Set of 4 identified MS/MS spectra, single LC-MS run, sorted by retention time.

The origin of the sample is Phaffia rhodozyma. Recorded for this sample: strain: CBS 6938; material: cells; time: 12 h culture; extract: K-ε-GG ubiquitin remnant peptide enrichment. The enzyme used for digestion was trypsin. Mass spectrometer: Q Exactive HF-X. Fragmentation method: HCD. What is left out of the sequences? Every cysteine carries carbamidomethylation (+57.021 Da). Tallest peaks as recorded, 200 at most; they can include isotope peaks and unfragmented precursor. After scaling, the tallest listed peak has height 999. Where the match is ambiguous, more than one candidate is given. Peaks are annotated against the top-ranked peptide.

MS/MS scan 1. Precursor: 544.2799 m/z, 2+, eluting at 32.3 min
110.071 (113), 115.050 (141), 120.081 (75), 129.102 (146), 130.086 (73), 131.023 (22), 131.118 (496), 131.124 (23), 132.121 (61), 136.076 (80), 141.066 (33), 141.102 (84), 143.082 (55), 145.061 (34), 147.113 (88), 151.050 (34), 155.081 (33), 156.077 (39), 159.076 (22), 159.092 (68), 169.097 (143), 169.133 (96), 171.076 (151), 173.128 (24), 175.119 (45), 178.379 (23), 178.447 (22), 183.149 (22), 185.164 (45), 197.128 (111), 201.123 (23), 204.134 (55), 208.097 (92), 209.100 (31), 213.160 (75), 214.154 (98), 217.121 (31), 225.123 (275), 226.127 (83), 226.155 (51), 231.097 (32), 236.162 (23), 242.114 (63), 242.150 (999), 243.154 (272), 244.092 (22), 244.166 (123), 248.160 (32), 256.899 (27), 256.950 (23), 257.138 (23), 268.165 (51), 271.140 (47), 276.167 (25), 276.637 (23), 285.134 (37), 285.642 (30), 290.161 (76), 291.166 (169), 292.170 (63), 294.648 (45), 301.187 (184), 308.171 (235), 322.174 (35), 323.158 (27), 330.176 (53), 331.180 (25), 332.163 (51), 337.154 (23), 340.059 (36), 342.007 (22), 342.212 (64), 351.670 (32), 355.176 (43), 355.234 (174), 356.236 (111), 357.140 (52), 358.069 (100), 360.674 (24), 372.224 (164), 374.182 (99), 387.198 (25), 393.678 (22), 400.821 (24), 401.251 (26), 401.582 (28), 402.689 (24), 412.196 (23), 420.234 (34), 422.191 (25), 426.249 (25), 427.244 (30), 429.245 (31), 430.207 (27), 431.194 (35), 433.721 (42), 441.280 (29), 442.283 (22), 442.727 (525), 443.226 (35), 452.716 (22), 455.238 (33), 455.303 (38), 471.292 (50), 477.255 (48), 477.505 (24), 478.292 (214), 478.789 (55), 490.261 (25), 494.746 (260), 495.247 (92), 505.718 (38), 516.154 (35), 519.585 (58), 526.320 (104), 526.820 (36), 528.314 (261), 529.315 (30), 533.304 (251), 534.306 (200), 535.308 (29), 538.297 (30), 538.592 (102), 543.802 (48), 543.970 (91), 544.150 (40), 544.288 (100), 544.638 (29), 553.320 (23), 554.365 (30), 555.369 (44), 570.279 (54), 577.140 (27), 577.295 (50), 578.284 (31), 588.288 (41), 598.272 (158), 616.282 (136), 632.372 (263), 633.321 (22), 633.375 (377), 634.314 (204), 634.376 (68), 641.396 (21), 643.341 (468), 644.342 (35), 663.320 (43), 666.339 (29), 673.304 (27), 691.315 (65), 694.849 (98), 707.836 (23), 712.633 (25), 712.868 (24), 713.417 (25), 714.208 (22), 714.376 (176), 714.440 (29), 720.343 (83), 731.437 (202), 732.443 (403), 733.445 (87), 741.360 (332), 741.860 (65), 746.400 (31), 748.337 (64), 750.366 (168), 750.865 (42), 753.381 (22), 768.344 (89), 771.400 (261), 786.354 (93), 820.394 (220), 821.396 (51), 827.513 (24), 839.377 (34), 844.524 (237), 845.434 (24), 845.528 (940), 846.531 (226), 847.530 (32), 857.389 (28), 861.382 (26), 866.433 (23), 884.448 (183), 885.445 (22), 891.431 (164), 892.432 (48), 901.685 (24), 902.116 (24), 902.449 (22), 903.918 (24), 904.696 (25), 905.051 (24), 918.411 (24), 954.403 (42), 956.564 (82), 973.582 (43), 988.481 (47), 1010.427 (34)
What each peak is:
| m/z | ion |
|---|---|
| 147.11 | y1 +K |
| 248.16 | y2 +T |
| 490.26 | y5 +GNA |
| 577.30 | y6 +S |
| 634.31 | y7 +G |
| 820.39 | y8 +W |
| 891.43 | y9 +A |
| 988.48 | y10 +P |
| 494.75 | y10++ |
| 197.13 | b2 +VP |
| 268.17 | b3 +A |
| 129.10 | y1-H2O |
| 130.09 | y1-NH3 |
| 301.19 | y3-H2O |
| 169.13 | a2 |
| 159.09 | W immonium |
| 495.25 | y10++ iso1 |
| 821.40 | y8 iso1 |
| 892.43 | y9 iso1 |
Suggested sequence: VPAWGSGNATK 0.90
Calculated mass: 1086.5458 Da
Mass error: -0.5 ppm
Backbone bonds with an ion: 8 of 10
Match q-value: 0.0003

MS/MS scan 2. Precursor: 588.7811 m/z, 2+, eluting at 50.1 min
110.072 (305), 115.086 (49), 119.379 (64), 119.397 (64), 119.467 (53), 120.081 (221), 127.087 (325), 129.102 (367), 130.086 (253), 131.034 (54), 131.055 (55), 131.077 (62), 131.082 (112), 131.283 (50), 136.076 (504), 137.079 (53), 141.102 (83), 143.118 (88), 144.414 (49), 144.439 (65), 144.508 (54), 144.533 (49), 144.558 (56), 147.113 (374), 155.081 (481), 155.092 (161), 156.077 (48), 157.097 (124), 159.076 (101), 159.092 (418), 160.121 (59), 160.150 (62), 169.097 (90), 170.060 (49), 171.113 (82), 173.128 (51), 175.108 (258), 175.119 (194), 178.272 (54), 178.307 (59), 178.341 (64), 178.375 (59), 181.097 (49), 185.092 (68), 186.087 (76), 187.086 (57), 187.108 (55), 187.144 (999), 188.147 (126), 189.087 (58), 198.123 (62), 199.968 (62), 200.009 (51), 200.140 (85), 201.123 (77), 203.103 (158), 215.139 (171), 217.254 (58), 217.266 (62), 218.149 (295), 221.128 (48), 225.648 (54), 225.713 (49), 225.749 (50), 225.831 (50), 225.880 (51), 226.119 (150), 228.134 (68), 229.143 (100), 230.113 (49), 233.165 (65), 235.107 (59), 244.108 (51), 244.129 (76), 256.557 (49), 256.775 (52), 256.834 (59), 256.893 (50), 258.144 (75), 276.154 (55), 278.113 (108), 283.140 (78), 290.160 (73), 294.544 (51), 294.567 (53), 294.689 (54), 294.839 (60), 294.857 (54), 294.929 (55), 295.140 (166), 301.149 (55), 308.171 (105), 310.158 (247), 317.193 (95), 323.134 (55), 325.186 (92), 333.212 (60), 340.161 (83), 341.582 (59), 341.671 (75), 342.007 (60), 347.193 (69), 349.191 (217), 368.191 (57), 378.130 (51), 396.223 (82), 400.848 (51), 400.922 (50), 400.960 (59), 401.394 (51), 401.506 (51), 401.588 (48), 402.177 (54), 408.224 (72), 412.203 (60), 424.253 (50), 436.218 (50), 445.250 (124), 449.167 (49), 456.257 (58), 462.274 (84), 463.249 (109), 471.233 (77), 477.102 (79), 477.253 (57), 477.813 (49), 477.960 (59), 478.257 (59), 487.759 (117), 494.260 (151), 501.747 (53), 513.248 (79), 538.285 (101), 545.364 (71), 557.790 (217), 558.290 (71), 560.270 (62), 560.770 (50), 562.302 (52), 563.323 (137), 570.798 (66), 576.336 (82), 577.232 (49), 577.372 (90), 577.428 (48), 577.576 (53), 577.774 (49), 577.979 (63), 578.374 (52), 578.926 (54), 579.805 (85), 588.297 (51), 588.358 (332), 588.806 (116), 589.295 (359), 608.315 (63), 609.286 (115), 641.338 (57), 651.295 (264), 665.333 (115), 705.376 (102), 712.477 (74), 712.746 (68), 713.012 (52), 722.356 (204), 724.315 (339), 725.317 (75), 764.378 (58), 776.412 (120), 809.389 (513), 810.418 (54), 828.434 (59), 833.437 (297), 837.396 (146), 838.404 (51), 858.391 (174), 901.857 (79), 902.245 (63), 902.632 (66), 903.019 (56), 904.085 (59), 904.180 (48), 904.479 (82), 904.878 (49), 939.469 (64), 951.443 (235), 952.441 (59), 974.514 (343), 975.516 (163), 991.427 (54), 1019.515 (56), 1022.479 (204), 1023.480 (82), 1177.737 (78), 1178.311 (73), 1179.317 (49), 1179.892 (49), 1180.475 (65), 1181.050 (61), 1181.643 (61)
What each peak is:
| m/z | ion |
|---|---|
| 147.11 | y1 +K |
| 276.15 | y2 +E |
| 347.19 | y3 +A |
| 494.26 | y4 +F |
| 609.29 | y5 +D |
| 724.32 | y6 +D |
| 837.40 | y7 +I |
| 951.44 | y8 +N |
| 1022.48 | y9 +A |
| 560.27 | y10++ +P |
| 155.08 | b2 +GP |
| 226.12 | b3 +A |
| 340.16 | b4 +N |
| 129.10 | y1-H2O |
| 130.09 | y1-NH3 |
| 258.14 | y2-H2O |
| 323.13 | b4-NH3 |
| 436.22 | b5-NH3 |
| 127.09 | a2 |
| 198.12 | a3 |
| 283.14 | int. PAN |
| 378.13 | int. DDF |
| 396.22 | int. PANI |
| 449.17 | int. DDFA |
| 120.08 | F immonium |
| 560.77 | y10++ iso1 |
| 725.32 | y6 iso1 |
| 838.40 | y7 iso1 |
| 952.44 | y8 iso1 |
| 1023.48 | y9 iso1 |
Suggested sequence: GPANIDDFAEK 0.98
Calculated mass: 1175.5459 Da
Mass error: +1.5 ppm
Backbone bonds with an ion: 10 of 10
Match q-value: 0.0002
Probably mixed in: GIHYIGCGVSGGYQAAR/3 at m/z 589.29, with b2 171.11, y1 175.12, b3 308.17, y3 317.19, y4 445.25, b4 471.23, y5 608.32, b6 641.34, y6 665.33, y7 722.36, y8 809.39, b8 858.39

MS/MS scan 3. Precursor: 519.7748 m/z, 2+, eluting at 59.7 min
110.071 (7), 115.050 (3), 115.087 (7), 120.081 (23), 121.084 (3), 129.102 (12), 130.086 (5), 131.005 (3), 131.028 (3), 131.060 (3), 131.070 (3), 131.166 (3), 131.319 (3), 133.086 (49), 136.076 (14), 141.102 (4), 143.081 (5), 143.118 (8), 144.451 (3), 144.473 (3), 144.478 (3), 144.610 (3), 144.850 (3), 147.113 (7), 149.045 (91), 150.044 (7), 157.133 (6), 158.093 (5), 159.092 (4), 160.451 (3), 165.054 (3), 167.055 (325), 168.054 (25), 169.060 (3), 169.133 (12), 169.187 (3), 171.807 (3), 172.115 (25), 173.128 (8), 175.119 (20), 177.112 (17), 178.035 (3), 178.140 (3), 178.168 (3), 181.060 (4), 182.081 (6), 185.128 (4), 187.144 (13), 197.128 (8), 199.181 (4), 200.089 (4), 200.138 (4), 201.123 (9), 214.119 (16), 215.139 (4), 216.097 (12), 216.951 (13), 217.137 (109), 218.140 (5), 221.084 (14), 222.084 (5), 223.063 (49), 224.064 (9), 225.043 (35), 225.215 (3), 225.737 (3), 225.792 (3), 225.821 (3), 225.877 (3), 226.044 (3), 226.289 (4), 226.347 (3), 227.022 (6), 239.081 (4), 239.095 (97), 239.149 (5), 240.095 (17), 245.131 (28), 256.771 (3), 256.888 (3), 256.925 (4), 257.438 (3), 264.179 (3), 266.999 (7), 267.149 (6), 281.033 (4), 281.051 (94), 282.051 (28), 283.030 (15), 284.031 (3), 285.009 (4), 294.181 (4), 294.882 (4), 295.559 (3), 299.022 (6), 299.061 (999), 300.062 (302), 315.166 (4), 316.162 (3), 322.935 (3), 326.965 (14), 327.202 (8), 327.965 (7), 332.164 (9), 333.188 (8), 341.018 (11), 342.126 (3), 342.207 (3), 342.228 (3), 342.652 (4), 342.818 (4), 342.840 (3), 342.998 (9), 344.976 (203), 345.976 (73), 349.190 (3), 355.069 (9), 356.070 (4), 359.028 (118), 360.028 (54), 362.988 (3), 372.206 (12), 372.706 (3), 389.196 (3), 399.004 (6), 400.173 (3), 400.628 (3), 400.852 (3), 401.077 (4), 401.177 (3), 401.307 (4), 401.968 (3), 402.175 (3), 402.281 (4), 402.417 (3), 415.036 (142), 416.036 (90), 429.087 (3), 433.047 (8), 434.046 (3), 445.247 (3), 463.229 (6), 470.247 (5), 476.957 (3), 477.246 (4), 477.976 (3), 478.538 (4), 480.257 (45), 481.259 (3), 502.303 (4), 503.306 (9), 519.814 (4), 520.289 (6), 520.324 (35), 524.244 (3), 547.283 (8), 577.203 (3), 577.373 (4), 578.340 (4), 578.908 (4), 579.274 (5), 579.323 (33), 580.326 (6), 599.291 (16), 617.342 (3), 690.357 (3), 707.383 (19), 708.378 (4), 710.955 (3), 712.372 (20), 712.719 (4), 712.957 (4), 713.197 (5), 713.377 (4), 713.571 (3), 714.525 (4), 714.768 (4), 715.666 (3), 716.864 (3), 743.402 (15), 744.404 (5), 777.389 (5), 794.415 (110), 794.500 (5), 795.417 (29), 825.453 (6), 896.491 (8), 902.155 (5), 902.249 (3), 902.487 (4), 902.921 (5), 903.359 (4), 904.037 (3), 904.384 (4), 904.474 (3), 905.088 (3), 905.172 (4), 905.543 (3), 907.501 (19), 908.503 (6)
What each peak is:
| m/z | ion |
|---|---|
| 175.12 | y1 +R |
| 333.19 | y3 +GT |
| 480.26 | y4 +F |
| 579.32 | y5 +V |
| 707.38 | y6 +Q |
| 794.42 | y7 +S |
| 907.50 | y8 +L |
| 245.13 | b2 +ML |
| 332.16 | b3 +S |
| 158.09 | y1-NH3 |
| 316.16 | y3-NH3 |
| 463.23 | y4-NH3 |
| 690.36 | y6-NH3 |
| 777.39 | y7-NH3 |
| 389.20 | y7-NH3++ |
| 445.25 | y8-H2O++ |
| 217.14 | a2 |
| 120.08 | F immonium |
| 121.08 | F immonium iso1 |
| 218.14 | a2 iso1 |
| 481.26 | y4 iso1 |
| 580.33 | y5 iso1 |
| 795.42 | y7 iso1 |
| 908.50 | y8 iso1 |
Suggested sequence: MLSQVFGTR 0.90
Calculated mass: 1037.5328 Da
Mass error: +2.2 ppm
Backbone bonds with an ion: 7 of 8
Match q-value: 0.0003

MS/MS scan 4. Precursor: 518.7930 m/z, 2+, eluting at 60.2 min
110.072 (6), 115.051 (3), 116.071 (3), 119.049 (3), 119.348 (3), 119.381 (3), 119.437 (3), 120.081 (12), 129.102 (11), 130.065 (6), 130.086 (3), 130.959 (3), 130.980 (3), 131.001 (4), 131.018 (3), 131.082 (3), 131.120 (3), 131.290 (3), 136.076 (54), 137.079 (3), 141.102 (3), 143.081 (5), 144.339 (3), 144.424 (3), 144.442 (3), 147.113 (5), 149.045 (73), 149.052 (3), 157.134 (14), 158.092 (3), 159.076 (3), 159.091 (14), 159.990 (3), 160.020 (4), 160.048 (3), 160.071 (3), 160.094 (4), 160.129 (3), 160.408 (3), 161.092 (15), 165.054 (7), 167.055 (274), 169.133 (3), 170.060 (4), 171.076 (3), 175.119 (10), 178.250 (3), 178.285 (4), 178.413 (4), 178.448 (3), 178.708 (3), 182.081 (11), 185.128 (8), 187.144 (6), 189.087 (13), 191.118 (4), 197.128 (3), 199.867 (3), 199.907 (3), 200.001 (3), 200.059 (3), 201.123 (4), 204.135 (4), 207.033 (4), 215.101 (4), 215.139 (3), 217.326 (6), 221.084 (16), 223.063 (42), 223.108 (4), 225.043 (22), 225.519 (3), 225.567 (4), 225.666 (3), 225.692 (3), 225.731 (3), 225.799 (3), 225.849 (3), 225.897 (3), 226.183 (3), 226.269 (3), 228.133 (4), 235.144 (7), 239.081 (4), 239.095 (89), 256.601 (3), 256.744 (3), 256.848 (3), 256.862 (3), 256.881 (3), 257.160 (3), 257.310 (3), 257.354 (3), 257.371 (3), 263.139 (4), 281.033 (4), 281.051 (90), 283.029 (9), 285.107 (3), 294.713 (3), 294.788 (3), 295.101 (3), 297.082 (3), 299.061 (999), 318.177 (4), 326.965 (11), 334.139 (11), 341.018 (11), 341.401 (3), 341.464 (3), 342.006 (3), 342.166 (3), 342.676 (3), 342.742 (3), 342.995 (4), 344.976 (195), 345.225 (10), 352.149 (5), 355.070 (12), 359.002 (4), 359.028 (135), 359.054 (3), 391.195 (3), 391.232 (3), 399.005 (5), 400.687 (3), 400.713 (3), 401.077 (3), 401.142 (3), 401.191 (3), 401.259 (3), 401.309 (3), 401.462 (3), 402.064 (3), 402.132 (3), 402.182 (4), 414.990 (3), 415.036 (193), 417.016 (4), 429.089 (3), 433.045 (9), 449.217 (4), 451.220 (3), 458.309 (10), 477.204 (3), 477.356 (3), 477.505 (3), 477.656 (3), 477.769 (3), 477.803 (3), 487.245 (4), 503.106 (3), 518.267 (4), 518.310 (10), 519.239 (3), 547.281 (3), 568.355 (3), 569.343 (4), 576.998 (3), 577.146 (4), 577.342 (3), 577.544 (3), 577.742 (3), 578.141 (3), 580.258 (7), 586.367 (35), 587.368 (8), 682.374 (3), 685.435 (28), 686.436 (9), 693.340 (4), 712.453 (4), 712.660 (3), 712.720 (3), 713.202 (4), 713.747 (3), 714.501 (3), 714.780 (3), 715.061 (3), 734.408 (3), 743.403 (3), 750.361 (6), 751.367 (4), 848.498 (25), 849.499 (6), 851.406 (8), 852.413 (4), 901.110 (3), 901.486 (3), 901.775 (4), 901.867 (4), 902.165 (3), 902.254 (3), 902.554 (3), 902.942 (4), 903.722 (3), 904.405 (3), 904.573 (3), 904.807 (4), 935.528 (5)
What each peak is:
| m/z | ion |
|---|---|
| 175.12 | y1 +R |
| 345.23 | y3 +GL |
| 458.31 | y4 +L |
| 586.37 | y5 +Q |
| 685.44 | y6 +V |
| 848.50 | y7 +Y |
| 935.53 | y8 +S |
| 189.09 | b2 +TS |
| 352.15 | b3 +Y |
| 451.22 | b4 +V |
| 158.09 | y1-NH3 |
| 569.34 | y5-NH3 |
| 171.08 | b2-H2O |
| 334.14 | b3-H2O |
| 161.09 | a2 |
| 136.08 | Y immonium |
| 137.08 | Y immonium iso1 |
| 587.37 | y5 iso1 |
| 686.44 | y6 iso1 |
| 849.50 | y7 iso1 |
Suggested sequence: TSYVQLGLR 0.90
Calculated mass: 1035.5713 Da
Mass error: +0.1 ppm
Backbone bonds with an ion: 7 of 8
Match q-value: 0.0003